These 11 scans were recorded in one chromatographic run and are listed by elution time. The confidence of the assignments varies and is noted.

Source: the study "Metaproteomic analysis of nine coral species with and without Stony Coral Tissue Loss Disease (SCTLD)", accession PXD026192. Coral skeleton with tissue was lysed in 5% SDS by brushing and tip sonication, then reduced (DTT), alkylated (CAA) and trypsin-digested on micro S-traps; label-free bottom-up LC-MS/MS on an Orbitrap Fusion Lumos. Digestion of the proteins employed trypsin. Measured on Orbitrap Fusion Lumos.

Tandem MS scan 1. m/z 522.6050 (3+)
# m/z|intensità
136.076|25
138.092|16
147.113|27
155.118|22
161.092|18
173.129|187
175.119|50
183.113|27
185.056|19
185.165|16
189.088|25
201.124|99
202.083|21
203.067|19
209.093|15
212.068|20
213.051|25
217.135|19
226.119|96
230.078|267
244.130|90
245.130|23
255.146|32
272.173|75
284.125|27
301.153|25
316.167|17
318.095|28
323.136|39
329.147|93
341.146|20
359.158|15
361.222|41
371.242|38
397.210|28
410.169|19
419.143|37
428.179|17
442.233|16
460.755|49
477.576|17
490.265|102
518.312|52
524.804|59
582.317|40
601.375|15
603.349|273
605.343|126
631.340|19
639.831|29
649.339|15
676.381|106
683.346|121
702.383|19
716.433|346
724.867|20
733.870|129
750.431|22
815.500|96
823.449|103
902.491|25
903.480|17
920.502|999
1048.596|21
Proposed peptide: no peptide assigned

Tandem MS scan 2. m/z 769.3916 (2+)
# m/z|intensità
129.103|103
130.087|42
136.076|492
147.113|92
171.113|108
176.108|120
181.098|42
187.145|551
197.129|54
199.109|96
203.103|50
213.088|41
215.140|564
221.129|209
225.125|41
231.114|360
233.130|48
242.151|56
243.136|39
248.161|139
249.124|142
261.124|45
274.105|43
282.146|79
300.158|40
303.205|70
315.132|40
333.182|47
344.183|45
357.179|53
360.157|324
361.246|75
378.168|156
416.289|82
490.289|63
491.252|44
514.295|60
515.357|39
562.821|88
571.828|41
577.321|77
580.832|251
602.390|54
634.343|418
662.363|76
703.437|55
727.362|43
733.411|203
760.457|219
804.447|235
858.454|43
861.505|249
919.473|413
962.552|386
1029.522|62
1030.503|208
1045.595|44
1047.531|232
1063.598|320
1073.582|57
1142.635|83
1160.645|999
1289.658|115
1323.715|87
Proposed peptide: FTELQN[Deamidated]AVGSEITK
Confidence: 99%
Precursor error: +1.0 ppm | Order taken from the database: F1-T2
Assigned peaks:
m/z 634.343: y6
m/z 919.473: y9
m/z 231.114: b2-H2O
m/z 360.157: b3-H2O
m/z 804.447: y8
m/z 1047.531: y10
m/z 221.129: a2
m/z 733.411: y7
m/z 378.168: b3
m/z 249.124: b2
m/z 248.161: y2
m/z 1289.658: y12
m/z 129.103: y1-H2O
m/z 147.113: y1
m/z 577.321: y5
m/z 361.246: y3
m/z 490.289: y4
m/z 1029.522: y10-H2O
m/z 357.179: internal-LQN[Deamidated]
m/z 344.183: internal-TEL
m/z 491.252: b4
m/z 274.105: internal-GSE
m/z 130.087: y1-NH3
m/z 315.132: internal-QN[Deamidated]A

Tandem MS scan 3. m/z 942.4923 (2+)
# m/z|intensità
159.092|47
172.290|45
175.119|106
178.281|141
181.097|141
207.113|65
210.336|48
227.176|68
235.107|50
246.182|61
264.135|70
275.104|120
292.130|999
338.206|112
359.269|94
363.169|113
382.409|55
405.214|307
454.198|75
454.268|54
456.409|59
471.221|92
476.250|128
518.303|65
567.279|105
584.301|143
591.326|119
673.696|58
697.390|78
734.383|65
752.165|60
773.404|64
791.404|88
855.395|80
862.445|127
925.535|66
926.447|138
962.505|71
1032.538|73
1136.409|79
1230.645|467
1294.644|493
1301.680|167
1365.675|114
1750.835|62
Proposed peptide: YQILAPTAVAGGFM[Oxidation]DGKK selected as M+1
Confidence: 90%
Order taken from the database: Y1-Q2, P6-V9, G11-K18
Assigned peaks:
m/z 292.130: b2
m/z 1294.644: y13
m/z 1230.645: y13-CH4SO
m/z 405.214: b3
m/z 1301.680: y14-CH4SO
m/z 926.447: y9
m/z 862.445: y9-CH4SO
m/z 275.104: b2-NH3
m/z 1365.675: y14
m/z 791.404: y8-CH4SO
m/z 855.395: y8
m/z 264.135: a2
m/z 227.176: internal-IL
m/z 518.303: b4
m/z 734.383: y7-CH4SO

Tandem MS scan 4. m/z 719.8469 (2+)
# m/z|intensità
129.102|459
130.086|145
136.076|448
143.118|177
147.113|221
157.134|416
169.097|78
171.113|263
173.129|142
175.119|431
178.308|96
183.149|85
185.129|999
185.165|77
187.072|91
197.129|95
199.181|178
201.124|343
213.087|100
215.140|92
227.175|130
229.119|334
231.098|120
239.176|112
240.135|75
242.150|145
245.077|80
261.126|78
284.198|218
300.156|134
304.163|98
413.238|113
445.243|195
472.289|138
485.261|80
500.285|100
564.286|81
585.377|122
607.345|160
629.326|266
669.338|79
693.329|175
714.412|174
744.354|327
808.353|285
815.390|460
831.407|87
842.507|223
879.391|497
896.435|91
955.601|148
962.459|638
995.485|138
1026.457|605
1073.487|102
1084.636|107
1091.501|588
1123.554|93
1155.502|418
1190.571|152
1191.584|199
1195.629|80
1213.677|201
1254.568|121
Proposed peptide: unidentified

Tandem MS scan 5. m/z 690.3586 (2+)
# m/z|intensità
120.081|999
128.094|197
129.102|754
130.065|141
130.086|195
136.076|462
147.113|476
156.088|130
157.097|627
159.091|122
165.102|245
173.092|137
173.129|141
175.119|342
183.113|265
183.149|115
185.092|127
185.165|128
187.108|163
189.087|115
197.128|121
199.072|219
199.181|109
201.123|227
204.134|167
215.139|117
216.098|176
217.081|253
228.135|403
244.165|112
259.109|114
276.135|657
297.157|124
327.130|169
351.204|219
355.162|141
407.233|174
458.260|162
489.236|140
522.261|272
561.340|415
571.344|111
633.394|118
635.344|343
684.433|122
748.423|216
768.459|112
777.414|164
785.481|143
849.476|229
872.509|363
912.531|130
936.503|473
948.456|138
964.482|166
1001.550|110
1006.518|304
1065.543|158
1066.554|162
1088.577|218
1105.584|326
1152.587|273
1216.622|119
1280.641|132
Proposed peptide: VGASESTLLN[Deamidated]M[Oxidation]LK
Confidence: 99%
Precursor error: +0.9 ppm | Order taken from the database: M11-L12
Assigned peaks:
m/z 129.102: a2
m/z 157.097: b2
m/z 147.113: y1
m/z 936.503: y8
m/z 228.135: b3
m/z 872.509: y8-CH4SO
m/z 635.344: y5
m/z 1152.587: y10
m/z 522.261: y4
m/z 849.476: y7
m/z 748.423: y6
m/z 130.086: y1-NH3
m/z 216.098: internal-GAS
m/z 407.233: y3
m/z 458.260: y4-CH4SO
m/z 1066.554: y9+i
m/z 1065.543: y9
m/z 785.481: y7-CH4SO
m/z 489.236: internal-LLN[Deamidated]M[Oxidation]
m/z 1280.641: y12
m/z 297.157: b4-H2O
m/z 684.433: y6-CH4SO
m/z 571.344: y5-CH4SO
m/z 1001.550: y9-CH4SO

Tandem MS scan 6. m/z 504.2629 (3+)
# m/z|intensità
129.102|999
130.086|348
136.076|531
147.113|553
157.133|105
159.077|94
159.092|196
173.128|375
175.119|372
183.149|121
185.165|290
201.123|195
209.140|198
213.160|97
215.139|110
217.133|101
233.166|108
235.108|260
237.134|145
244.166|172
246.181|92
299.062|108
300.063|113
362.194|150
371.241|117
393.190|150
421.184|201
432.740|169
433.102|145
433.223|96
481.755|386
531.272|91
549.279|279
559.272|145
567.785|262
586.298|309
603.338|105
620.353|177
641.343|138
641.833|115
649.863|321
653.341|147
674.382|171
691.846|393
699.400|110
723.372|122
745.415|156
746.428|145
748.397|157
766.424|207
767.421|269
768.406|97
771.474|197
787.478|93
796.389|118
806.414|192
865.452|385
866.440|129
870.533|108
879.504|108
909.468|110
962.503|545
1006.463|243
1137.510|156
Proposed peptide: KPADHPPYAE[Methyl]MIK
Confidence: 35%
Assigned peaks:
m/z 129.102: y1-H2O
m/z 147.113: y1
m/z 962.503: y8
m/z 136.076: imm(Y)
m/z 691.846: y12^2
m/z 481.755: y8^2
m/z 865.452: y7
m/z 130.086: y1-NH3
m/z 549.279: b5
m/z 421.184: internal-PADH
m/z 768.406: y6
m/z 433.223: y7^2
m/z 531.272: b5-H2O

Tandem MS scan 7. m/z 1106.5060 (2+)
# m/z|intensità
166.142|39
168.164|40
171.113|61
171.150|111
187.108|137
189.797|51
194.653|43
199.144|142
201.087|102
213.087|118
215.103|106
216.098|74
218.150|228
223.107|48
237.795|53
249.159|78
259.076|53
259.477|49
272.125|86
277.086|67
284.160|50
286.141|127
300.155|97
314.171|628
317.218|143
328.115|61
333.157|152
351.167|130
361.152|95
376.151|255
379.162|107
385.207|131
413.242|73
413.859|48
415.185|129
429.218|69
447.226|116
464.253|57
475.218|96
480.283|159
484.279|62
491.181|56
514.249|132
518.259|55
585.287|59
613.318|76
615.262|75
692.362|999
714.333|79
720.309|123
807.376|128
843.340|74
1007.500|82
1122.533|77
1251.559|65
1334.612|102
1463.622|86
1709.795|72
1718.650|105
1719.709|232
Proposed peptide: VVDVAEAEM[Oxidation]EN[Deamidated]SLDPDYVAK selected as M+1
Confidence: 90%
Order taken from the database: A7-M9, S12-D14, P15-D16, A19-K20
Assigned peaks:
m/z 692.362: y6
m/z 314.171: b3
m/z 376.151: internal-PDY
m/z 218.150: y2
m/z 480.283: y4
m/z 317.218: y3
m/z 199.144: b2
m/z 187.108: internal-VD-CO
m/z 385.207: internal-VDVA
m/z 415.185: internal-DVAE
m/z 286.141: internal-DVA
m/z 213.087: internal-DP
m/z 171.150: a2
m/z 215.103: internal-VD
m/z 201.087: internal-AE
m/z 1334.612: y12-CH4SO
m/z 300.155: internal-VAE
m/z 475.218: internal-PDYV
m/z 272.125: internal-AEA
m/z 1007.500: y9
m/z 1122.533: y10
m/z 613.318: b6
m/z 413.242: b4
m/z 277.086: internal-EM[Oxidation]
m/z 1251.559: y11
m/z 484.279: b5
m/z 171.113: internal-VA
m/z 328.115: internal-DPD
m/z 259.076: internal-EM[Oxidation]-H2O

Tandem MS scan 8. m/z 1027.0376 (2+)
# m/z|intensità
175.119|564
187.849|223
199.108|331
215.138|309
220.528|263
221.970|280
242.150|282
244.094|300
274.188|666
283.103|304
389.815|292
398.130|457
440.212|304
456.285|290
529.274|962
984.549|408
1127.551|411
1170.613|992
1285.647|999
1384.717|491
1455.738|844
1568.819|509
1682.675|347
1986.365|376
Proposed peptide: AGDQLLAVN[Deamidated]GESLVGVPQER
Confidence: 90%
Precursor error: +5.8 ppm | Order taken from the database: A1-D3, Q4-L5, G10-E11, S12-V16, P17-E19
Assigned peaks:
m/z 1285.647: y12
m/z 1170.613: y11
m/z 529.274: y4
m/z 1455.738: y14
m/z 175.119: y1
m/z 1568.819: y15
m/z 1384.717: y13
m/z 984.549: y9
m/z 244.094: b3
m/z 242.150: internal-QL

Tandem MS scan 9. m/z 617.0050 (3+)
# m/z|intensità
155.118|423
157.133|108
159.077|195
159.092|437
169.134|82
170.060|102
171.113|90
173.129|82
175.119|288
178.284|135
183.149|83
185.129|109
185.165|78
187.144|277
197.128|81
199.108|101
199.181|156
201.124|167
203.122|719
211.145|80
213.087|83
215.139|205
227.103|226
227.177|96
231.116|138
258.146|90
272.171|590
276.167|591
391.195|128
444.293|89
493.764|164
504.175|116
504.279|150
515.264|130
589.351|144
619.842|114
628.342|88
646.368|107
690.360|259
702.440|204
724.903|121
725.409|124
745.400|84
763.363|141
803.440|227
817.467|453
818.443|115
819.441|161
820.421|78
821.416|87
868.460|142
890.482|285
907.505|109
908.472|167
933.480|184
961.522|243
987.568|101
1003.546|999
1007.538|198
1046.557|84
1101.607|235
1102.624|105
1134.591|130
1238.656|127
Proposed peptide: VTGE[Methyl]PLHNAIIWLDTR
Confidence: 75%
Assigned peaks:
m/z 276.167: y2
m/z 159.092: imm(W)
m/z 175.119: y1
m/z 690.360: y5
m/z 1101.607: y9
m/z 803.440: y6
m/z 933.480: b9
m/z 201.124: b2
m/z 504.279: y4
m/z 391.195: y3
m/z 1238.656: y10
m/z 725.409: y12^2+i
m/z 724.903: y12^2
m/z 619.842: y10^2
m/z 646.368: internal-PLHNAI
m/z 987.568: y8
m/z 258.146: b3
m/z 1046.557: b10
m/z 173.129: a2

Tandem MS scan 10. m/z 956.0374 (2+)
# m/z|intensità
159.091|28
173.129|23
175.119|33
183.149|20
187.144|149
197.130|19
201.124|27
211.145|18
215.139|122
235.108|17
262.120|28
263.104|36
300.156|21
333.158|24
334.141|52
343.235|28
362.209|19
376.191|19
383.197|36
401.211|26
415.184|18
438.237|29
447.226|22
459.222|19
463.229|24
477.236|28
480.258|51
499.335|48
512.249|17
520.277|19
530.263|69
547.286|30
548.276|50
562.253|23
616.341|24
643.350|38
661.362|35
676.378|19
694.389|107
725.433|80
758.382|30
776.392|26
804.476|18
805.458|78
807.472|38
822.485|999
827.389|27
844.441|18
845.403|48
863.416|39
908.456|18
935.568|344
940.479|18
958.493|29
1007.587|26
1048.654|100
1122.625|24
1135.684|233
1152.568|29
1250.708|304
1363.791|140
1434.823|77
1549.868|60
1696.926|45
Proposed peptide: TLFN[Deamidated]ALDSILPPERPVK
Confidence: 99%
Precursor error: +4.7 ppm | Order taken from the database: T1-L2, P12-E13, P15-K17
Assigned peaks:
m/z 822.485: y7
m/z 935.568: y8
m/z 1250.708: y11
m/z 1135.684: y10
m/z 187.144: a2
m/z 1363.791: y12
m/z 215.139: b2
m/z 1048.654: y9
m/z 725.433: y6
m/z 805.458: y7-NH3
m/z 1434.823: y13
m/z 530.263: b5-H2O
m/z 1549.868: y14
m/z 334.141: internal-FN[Deamidated]A
m/z 480.258: internal-PPER
m/z 548.276: b5
m/z 499.335: y4
m/z 845.403: b8-H2O
m/z 1696.926: y15
m/z 863.416: b8
m/z 643.350: b6-H2O
m/z 263.104: internal-FN[Deamidated]
m/z 661.362: b6
m/z 758.382: b7-H2O
m/z 958.493: b9-H2O
m/z 477.236: b4
m/z 343.235: y3
m/z 201.124: internal-SI
m/z 776.392: b7
m/z 173.129: internal-SI-CO
m/z 447.226: internal-LFN[Deamidated]A
m/z 300.156: internal-N[Deamidated]AL
m/z 183.149: internal-LP-CO
m/z 362.209: b3
m/z 197.130: b2-H2O
m/z 676.378: internal-PPERPV
m/z 459.222: b4-H2O
m/z 520.277: a5
m/z 804.476: y7-H2O
m/z 415.184: internal-N[Deamidated]ALD
m/z 211.145: internal-LP
m/z 235.108: internal-FN[Deamidated]-CO

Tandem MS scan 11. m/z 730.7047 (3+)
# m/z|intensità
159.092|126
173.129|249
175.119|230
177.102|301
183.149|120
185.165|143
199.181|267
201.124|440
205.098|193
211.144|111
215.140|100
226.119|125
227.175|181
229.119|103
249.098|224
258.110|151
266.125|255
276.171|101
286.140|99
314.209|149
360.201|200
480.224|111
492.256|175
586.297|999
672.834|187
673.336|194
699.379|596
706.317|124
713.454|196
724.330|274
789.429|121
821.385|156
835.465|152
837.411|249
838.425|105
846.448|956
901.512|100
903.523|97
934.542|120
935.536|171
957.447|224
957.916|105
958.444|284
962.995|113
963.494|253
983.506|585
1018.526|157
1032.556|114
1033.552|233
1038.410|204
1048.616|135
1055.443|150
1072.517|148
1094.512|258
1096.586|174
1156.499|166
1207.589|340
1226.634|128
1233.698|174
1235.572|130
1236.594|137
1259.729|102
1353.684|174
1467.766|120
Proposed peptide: HQQ[Deamidated]ETVIQELHFLPEQGR
Confidence: 95%
Precursor error: +2.6 ppm | Order taken from the database: H1-Q2, Q3-V6, Q8-E9, P14-E15, Q16-G17
Assigned peaks:
m/z 586.297: y5
m/z 846.448: y7
m/z 699.379: y6
m/z 983.506: y8
m/z 201.124: internal-TV
m/z 1207.589: b10
m/z 724.330: b6
m/z 1094.512: b9
m/z 266.125: b2
m/z 963.494: y16^2+i
m/z 173.129: internal-TV-CO
m/z 837.411: b7
m/z 175.119: y1
m/z 249.098: b2-NH3
m/z 360.201: y3
m/z 673.336: b11^2+i
m/z 672.834: b11^2
m/z 492.256: y8^2
m/z 1096.586: y9
m/z 1353.684: y11
m/z 258.110: internal-QQ[Deamidated]
m/z 314.209: internal-TVI
m/z 706.317: b6-H2O
m/z 183.149: internal-LP-CO
m/z 962.995: y16^2
m/z 211.144: internal-LP